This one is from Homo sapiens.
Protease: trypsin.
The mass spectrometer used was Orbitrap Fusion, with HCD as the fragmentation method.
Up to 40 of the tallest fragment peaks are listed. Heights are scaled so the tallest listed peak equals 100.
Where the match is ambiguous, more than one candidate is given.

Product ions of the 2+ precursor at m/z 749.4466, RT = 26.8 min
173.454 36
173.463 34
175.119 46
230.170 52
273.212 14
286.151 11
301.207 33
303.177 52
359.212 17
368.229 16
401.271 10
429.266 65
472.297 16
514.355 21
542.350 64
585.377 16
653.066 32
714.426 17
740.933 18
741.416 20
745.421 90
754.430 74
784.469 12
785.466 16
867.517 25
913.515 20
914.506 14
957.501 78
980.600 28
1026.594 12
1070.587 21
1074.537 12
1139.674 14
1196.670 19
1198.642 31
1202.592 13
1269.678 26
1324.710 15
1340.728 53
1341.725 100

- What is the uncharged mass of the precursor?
  It is 1496.879 Da, since (m/z − 1.00728) × 2 gives that value.

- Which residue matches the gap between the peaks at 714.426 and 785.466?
  Gap of 71.040 observed, consistent with residue mass 71.037 for alanine (A).

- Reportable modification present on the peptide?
  Yes. Modification(s): a TMT 6/10/11-plex tag on the N-terminus.

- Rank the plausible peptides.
  (+229.16)-ELLEAQSIPLR (prob. 99%)

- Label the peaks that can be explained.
  y1 at 175.119 | whole tag at 230.170 | b1 at 359.212 | y3-NH3 at 368.229 | b2 at 472.297 | b3 at 585.377 | b4 at 714.426 | p-NH3²⁺ at 740.933 | y7 at 784.469 | b5 at 785.466 | b6 at 913.515 | y9 at 1026.594 | y10 at 1139.674

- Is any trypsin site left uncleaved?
  None.

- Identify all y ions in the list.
  y1, y7, y9 and y10.

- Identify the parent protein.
  Adenylate kinase 7 (AK7, Q96M32), residues 671 to 681.